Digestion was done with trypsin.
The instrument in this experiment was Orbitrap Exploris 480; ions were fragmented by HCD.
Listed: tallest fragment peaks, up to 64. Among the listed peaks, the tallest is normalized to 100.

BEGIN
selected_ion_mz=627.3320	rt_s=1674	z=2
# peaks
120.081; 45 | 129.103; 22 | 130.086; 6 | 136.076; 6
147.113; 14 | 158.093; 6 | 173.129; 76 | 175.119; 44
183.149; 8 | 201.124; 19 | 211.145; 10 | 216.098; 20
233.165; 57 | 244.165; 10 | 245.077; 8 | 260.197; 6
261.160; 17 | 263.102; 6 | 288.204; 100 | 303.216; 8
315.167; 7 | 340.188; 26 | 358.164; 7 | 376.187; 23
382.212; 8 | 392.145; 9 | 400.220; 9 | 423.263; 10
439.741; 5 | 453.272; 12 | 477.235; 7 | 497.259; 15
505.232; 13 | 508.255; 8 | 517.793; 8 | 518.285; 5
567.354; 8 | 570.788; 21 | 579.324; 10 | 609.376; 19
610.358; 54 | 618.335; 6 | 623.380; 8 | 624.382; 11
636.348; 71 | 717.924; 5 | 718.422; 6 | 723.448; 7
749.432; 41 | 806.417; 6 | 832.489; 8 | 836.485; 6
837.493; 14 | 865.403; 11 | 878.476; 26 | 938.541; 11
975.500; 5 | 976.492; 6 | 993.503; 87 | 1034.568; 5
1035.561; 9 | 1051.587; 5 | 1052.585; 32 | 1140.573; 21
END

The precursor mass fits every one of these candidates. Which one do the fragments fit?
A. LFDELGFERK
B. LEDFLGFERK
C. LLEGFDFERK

A (LFDELGFERK). For the b and y ions, the match counts are 14 for A, 9 for B and 5 for C.

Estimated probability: 99%
Explained peaks: y1 at 147.113 | y2 at 303.216 | y4 at 579.324 | y5 at 636.348 | y6 at 749.432 | y7 at 878.476 | y7++ at 439.741 | y8 at 993.503 | y8++ at 497.259 | y9 at 1140.573 | y9++ at 570.788 | b2 at 261.160 | b3 at 376.187 | b4 at 505.232 | y1-H2O at 129.103 | y1-NH3 at 130.086 | y8-H2O at 975.500 | a2 at 233.165 | a4 at 477.235 | internal-DE at 245.077 | internal-FD at 263.102 | internal-DEL at 358.164 | internal-FDE at 392.145 | Imm-F at 120.081